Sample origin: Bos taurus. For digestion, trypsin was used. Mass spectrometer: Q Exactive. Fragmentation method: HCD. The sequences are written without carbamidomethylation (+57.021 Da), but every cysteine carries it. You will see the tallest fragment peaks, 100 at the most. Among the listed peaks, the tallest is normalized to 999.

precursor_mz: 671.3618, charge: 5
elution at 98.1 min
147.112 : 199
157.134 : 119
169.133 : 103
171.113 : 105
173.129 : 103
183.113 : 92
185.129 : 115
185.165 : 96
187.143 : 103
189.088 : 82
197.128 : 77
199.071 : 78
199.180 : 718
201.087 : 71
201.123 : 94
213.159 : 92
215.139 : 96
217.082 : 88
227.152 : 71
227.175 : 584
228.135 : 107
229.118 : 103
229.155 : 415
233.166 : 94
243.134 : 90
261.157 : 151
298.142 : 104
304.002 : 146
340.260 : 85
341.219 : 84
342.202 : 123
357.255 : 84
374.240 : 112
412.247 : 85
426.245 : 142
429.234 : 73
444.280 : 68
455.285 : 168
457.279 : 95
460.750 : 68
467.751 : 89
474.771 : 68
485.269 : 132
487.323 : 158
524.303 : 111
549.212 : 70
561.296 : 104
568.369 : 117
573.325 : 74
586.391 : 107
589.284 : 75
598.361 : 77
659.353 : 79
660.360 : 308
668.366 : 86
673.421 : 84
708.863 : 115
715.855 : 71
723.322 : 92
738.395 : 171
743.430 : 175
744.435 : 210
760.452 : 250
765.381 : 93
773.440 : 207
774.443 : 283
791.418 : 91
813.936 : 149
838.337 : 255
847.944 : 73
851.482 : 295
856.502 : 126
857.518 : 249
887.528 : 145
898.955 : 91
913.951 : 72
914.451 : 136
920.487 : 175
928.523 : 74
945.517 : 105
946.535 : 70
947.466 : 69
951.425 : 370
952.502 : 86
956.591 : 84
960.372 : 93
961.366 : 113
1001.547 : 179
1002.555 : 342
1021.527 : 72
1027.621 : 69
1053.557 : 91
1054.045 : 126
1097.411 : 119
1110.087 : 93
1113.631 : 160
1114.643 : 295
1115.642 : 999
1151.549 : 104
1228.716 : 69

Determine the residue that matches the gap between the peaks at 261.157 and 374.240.
Subtraction gives 113.083, which matches the residue mass of leucine or isoleucine (L/I) (113.084).

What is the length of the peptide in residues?
Peptide length = 30 residues.

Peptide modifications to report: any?
No modification to report.

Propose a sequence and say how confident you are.
LKDHMLIPVSNSELEKVDGLLTCSSVLINK (almost certain, 99%)

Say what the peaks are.
ion	m/z
y1	147.112
y2	261.157
y3	374.240
y4	487.323
y5	586.391
y6	673.421
y7	760.452
y8	920.487
y8^2+	460.750
y9	1021.527
b6	738.395
b7	851.482
b7^2+	426.245
b8^2+	474.771
b9^2+	524.303
b12^2+	668.366
b19^2+	1053.557
b20^2+	1110.087
y7-NH3	743.430
b12-H2O^2+	659.353
Likely interfering peptide: IILDLISESPIK, 2+, precursor 670.91. Ions: b2 227.175, b3 340.260, y4 444.280, b4 455.285, b5 568.369, y5 573.325, y6 660.360, y7 773.440, y9 1001.547